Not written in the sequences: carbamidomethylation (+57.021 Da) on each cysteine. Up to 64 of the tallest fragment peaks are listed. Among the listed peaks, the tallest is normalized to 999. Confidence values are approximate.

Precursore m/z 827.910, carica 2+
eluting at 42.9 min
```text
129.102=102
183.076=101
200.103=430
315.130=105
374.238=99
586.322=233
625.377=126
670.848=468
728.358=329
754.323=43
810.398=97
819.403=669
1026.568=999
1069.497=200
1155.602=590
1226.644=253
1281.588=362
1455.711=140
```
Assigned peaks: 1026.57 y(10), 819.40 parent-NH3^2, 1155.60 y(11), 670.85 y(13)^2, 200.10 b(2), 1281.59 b(13), 728.36 y(14)^2, 1226.64 y(12), 586.32 y(5), 1069.50 b(11), 1455.71 y(14), 315.13 b(3), 129.10 y(1)-H2O, 183.08 b(2)-NH3, 374.24 y(3)
Interpretation: AQDNAEGGAVRPDQVK
How sure: fairly high
PTMs: none
Chemical formula: C67H111N23O26
Calculated mass: 1653.8071 Da
Intensity explained: 95%
Bond coverage: 7 of 15
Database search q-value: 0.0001
Protein match: Alpha-2-macroglobulin (yfhM, Q88QC4)
Organism: Pseudomonas putida
Observed mass: 1653.805 Da

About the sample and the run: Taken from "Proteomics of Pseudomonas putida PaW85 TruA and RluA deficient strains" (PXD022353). The sample derives from Pseudomonas putida KT2440. Sample details: strain: PaW85 (KT2440 isogenic); material: whole cells; genotype: truA deletion; medium: M9 glucose + casamino acids; time: mid-log phase. The digestion used trypsin. Instrument of acquisition: LTQ Orbitrap XL.